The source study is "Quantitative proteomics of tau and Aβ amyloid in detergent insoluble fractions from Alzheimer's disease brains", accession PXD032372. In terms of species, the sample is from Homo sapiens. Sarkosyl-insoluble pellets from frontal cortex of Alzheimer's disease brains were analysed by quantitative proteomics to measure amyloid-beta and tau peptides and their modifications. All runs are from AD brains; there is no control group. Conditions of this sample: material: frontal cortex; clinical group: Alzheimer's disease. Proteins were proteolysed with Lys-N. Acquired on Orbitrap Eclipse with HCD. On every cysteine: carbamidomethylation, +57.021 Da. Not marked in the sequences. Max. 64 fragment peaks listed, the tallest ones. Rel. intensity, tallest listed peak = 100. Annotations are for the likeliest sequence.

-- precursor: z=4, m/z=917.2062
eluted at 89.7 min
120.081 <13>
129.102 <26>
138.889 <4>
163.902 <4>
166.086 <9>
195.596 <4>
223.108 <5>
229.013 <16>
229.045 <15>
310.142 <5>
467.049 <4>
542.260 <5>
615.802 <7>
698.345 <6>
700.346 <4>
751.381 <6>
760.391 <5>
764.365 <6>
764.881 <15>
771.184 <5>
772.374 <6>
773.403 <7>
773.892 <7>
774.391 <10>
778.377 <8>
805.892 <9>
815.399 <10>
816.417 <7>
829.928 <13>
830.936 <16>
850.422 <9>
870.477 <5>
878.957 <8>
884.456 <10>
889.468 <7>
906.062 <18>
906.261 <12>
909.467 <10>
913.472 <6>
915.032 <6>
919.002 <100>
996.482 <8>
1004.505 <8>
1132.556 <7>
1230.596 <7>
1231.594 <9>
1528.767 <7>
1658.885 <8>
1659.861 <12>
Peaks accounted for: imm(F) at 120.081; y1 at 166.086; y2 at 223.108; y3 at 310.142; b15-NH3^2 at 764.881; b15^2 at 773.403; y8 at 778.377; b16^2 at 829.928; b9-H2O at 870.477; y10 at 996.482; b30^2 at 1528.767; b16 at 1658.885
Peptide: KSSSTGNLLDKDDLAIPPPDYGAASRAFPAQTASGF
How sure: low
Measured neutral mass: 3664.796 Da